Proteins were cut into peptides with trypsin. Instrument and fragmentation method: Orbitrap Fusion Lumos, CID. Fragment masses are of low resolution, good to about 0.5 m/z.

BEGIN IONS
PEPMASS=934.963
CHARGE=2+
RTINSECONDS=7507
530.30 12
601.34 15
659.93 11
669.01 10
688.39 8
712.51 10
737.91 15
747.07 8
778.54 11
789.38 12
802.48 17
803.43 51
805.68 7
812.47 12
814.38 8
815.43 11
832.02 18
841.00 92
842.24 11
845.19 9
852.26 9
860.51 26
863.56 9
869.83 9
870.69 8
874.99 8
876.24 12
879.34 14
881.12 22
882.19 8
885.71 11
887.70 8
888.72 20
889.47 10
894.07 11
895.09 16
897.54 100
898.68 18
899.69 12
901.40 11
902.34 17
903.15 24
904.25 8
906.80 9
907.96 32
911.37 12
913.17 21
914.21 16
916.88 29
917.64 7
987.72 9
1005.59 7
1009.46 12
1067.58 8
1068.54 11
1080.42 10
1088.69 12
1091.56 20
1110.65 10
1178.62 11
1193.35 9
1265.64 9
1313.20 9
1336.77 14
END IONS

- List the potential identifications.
  (tmt)-SNVASTAAC(cam)SSASSLGLG [99%]

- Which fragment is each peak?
  530.30 (b_3+), 601.34 (b_4+), 688.39 (b_5+), 778.54 (y_9+), 789.38 (b_6+), 860.51 (b_7+), 1009.46 (y_11+), 1080.42 (y_12+), 1091.56 (b_9+), 1178.62 (b_10+), 1265.64 (b_11+), 1336.77 (b_12+)